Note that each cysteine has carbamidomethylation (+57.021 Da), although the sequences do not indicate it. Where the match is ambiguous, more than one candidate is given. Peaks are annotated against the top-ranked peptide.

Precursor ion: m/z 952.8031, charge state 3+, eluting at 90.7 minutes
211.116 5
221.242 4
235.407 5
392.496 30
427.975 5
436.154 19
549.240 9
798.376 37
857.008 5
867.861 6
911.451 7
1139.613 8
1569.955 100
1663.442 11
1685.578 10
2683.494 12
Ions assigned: 798.376 (y6), 436.154 (b3), 549.240 (b4), 911.451 (y7)
Proposed peptide: [Acetyl]-MDFILKPVISCAGDENLLPYFESR (confidence 0.60)
Neutral mass: 2855.387 Da

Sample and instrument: Source organism: Schistosoma mansoni. Experimental condition: material: esophageal fragment; time: adult, 45 days after mouse infection. Digestion of the proteins employed trypsin.